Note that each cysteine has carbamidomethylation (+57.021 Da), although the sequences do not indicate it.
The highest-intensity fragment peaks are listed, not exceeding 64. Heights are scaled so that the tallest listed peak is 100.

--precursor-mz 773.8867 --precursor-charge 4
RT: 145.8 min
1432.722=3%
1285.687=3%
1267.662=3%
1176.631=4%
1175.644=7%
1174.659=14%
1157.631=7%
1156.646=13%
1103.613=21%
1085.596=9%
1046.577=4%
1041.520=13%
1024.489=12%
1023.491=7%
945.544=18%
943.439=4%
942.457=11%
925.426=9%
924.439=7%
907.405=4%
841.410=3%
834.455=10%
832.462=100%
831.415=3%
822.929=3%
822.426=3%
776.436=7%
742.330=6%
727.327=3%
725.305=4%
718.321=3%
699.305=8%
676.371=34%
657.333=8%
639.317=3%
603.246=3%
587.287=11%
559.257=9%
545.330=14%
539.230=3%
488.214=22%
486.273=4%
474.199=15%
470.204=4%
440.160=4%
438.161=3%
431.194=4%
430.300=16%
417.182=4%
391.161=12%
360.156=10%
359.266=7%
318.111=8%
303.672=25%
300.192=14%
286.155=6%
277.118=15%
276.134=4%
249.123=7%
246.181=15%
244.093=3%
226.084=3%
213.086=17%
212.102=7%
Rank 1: TVVWNGPMGVFENPDFQAGTIGVMDAIVK
Match probability: 99%
Modifications: none; Molecular formula: C140H214N34O41S2; Theoretical neutral mass: 3091.5147 Da; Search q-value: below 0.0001; Precursor neutral mass: 3091.518 Da
Annotation: 212.102 [internal-NP]; 213.086 [internal-PD]; 226.084 [internal-EN-H2O]; 244.093 [internal-EN]; 246.181 [y_2]; 249.123 [internal-FE-CO]; 276.134 [internal-FQ]; 277.118 [internal-FE]; 286.155 [internal-VW]; 300.192 [b_3]; 318.111 [internal-MDA]; 359.266 [y_3]; 360.156 [internal-PDF]; 391.161 [internal-FEN]; 417.182 [internal-VMDA]; 430.300 [y_4]; 431.194 [internal-MDAI]; 474.199 [internal-NPDF]; 486.273 [b_4]; 488.214 [internal-FENP]; 545.330 [y_5]; 657.333 [b_6]; 676.371 [y_6]; 822.426 [y_16-H2O(2+)]; 822.929 [y_16-NH3(2+)]; 832.462 [y_8]; 924.439 [b_9-H2O]; 925.426 [b_9-NH3]; 942.457 [b_9]; 945.544 [y_9]; 1024.489 [b_10-NH3]; 1041.520 [b_10]; 1085.596 [y_11-H2O]; 1103.613 [y_11]; 1156.646 [y_12-H2O]; 1157.631 [y_12-NH3]; 1174.659 [y_12]; 1285.687 [y_13-NH3]

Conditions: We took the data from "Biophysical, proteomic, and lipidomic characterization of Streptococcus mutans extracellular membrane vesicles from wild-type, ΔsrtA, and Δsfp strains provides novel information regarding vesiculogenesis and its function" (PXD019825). The sample was sourced from Streptococcus mutans serotype C. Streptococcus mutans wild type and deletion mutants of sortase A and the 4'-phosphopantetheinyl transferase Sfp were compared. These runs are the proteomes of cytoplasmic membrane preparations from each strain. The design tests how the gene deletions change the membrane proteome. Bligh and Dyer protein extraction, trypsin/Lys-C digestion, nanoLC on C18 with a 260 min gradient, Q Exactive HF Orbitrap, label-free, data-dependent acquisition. Recorded for this sample: material: cytoplasmic membrane; medium: Terleckyj defined medium; genotype: wild type. Cleavage enzyme: trypsin. Source instrument: Q Exactive HF.